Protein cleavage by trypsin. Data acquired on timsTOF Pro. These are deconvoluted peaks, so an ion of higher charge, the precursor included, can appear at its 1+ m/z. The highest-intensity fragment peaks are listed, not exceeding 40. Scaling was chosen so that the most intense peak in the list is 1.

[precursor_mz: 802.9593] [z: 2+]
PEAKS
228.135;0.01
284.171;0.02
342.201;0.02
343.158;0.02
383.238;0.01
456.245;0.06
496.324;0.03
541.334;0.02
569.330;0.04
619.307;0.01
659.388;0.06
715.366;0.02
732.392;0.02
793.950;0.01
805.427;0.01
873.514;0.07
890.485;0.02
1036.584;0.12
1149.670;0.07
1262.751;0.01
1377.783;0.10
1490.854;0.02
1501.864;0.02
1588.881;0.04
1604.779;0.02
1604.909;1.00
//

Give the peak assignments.
284.171 (y2 +HK); 383.238 (y3 +V); 496.324 (y4 +I); 659.388 (y5 +Y); 873.514 (y6 +K[+86.0368]); 1036.584 (y7 +Y); 1149.670 (y8 +L); 1262.751 (y9 +L); 1377.783 (y10 +D); 1490.854 (y11 +L); 228.135 (b2 +NL); 343.158 (b3 +D); 456.245 (b4 +L); 569.330 (b5 +L); 732.392 (b6 +Y); 715.366 (b6-NH3); 541.334 (a5); 793.950 (precursor-H2O²⁺); 1604.909 (precursor); 342.201 (LDL internal)

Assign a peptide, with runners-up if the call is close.
NLDLLYK[+86.0368]YIVHK (confidence 90%)